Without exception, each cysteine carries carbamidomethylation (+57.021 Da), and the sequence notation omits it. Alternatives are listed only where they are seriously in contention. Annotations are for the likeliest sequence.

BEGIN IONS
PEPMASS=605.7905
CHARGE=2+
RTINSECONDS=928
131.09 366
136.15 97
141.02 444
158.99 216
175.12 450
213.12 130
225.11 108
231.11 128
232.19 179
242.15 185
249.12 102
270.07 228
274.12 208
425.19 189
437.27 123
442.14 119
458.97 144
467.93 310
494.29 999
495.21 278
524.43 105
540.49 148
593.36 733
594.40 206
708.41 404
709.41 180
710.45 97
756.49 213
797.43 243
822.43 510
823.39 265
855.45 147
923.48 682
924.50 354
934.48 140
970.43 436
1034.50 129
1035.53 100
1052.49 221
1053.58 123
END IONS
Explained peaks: y1 +R = 175.12, y2 +V = 274.12, y3 +Y = 437.27, y4 +G = 494.29, y5 +V = 593.36, y6 +D = 708.41, y7 +N = 822.43, y8 +T = 923.48, y9 +E = 1052.49, b2 +GT = 158.99, y9-H2O = 1034.50, b2-H2O = 141.02, b3-H2O = 270.07, a2 = 131.09, immonium Y = 136.15, y4 13C = 495.21, y5 13C = 594.40, y6 13C = 709.41, y7 13C = 823.39, y8 13C = 924.50, y9 13C = 1053.58
Interpretation: GTETNDVGYVR, probability 99%
Molecular formula: C50H79N15O20; Calculated monoisotopic mass: 1209.5626 Da; Precursor mass error: +3.2 ppm; Bond coverage: 9 of 10; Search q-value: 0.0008; Observed mass: 1209.566 Da; Order taken from the database: G1-T2

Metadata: Sample source (organism): Sus scrofa domesticus. Sample conditions: strain: Yorkshire; material: seminal plasma extracellular vesicles; extract: ultracentrifugation-isolated vesicles, urea lysis, FASP trypsin digest. Proteolysis was carried out with trypsin. The peptide ions were fragmented by HCD; the mass spectrometer was Orbitrap Fusion. Fragment masses are of low resolution, good to about 0.5 m/z.